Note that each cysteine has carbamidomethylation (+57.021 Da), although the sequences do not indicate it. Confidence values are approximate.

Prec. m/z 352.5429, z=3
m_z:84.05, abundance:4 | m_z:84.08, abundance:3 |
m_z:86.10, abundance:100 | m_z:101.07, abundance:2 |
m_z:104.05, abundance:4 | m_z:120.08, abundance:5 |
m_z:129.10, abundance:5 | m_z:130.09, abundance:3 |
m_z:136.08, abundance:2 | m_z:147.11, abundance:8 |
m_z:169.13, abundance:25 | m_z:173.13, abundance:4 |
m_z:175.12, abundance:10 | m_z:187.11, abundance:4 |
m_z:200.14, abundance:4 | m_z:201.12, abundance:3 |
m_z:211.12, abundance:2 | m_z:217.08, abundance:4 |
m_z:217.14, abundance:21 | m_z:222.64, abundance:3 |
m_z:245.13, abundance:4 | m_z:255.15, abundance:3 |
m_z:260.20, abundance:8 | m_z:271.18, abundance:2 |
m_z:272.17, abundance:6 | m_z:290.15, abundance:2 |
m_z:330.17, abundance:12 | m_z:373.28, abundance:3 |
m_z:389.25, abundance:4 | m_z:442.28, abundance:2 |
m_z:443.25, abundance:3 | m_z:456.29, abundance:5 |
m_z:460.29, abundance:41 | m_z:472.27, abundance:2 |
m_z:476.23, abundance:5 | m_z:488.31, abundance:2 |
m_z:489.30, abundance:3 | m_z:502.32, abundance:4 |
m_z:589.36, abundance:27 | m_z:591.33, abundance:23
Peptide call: ARPFQALPR - probable
Matched intensity: 37%
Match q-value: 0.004
From protein: Microprocessor complex subunit DGCR8 (DGCR8, Q8WYQ5)
Position in protein: 24-32
Precursor neutral mass: 1054.607 Da
Order not fixed by the main ion series: A1-F4, A6-L7
Identified fragments: {"imm. L/I": 86.10, "y1": 175.12, "y2": 272.17, "imm. F": 120.08, "y4": 456.29, "imm. Q-NH3": 84.05, "y2-NH3": 255.15, "b4": 472.27, "imm. Q": 101.07, "b2-NH3": 211.12}

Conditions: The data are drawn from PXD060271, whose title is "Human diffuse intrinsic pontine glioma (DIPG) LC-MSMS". The biological source of the sample is Homo sapiens. Proteins were proteolysed with trypsin. Instrument and fragmentation method: Q Exactive HF, HCD.